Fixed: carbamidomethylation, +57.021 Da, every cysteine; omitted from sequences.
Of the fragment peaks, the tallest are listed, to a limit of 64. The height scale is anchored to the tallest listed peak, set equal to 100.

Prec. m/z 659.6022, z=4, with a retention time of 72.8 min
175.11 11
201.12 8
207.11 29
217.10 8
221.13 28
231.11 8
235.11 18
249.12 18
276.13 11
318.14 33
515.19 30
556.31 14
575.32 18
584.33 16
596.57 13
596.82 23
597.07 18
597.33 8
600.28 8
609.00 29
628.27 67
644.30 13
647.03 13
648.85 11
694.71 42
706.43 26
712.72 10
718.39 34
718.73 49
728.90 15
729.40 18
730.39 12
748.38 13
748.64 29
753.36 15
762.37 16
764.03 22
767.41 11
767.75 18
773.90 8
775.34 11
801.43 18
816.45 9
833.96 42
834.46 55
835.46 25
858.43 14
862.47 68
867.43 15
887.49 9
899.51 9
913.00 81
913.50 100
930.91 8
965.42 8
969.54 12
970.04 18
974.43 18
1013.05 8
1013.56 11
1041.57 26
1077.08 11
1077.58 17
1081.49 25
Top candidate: unidentified
Precursor neutral mass: 2634.380 Da

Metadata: Sample from Homo sapiens. The proteins were cleaved with trypsin. Instrument: Orbitrap Fusion Lumos; fragmentation: HCD.